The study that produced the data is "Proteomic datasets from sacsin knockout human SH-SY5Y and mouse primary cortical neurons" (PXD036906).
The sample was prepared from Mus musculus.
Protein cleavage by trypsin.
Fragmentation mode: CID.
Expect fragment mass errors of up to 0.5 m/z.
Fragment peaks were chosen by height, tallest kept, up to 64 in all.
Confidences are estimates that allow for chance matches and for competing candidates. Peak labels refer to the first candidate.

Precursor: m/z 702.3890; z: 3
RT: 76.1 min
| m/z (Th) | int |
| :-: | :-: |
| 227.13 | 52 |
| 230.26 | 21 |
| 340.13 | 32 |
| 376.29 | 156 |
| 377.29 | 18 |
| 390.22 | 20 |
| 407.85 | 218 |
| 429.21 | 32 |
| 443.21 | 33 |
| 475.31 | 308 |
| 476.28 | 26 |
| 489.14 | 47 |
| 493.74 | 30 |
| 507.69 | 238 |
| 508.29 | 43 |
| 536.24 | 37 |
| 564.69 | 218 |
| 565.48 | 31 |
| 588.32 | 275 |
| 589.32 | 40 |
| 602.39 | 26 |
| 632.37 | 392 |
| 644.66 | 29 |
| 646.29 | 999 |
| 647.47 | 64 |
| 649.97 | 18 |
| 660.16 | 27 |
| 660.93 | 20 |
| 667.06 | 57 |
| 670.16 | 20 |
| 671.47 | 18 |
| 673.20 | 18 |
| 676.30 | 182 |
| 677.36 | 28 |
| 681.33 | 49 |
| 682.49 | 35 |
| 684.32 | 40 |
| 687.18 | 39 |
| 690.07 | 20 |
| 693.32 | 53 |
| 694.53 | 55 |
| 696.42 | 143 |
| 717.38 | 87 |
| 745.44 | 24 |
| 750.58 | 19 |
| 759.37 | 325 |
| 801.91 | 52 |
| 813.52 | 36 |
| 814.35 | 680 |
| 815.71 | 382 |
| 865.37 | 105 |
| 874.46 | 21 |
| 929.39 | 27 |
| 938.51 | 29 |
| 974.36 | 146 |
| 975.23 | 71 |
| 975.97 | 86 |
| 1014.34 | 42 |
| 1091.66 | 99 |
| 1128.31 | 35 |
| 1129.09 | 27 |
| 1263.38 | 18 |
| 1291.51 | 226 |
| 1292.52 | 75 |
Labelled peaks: 376.29 (y1), 475.31 (y2), 588.32 (y3), 717.38 (y4), 814.35 (y5), 407.85 (y5²⁺), 1091.66 (y8), 1014.34 (b7), 507.69 (b7²⁺), 536.24 (b8²⁺), 1128.31 (b9), 564.69 (b9²⁺), 1291.51 (b10), 646.29 (b10²⁺), 759.37 (b12²⁺), 815.71 (b13²⁺), 865.37 (b14²⁺), 681.33 (b5-H2O), 696.42 (precursor-H2O³⁺), 377.29 (y1 13C), 476.28 (y2 13C), 589.32 (y3 13C), 1292.52 (b10 13C)
Peptide call: (+229.16)-RGQAGWEGGYPEIVK(+229.16)
Conf.: very strong, 99%
Calculated mass: 2104.1471 Da
Matched intensity: 70%
Backbone bonds with an ion: 8 of 14
Protein match: RNA cytosine C(5)-methyltransferase NSUN2 (Nsun2, Q1HFZ0)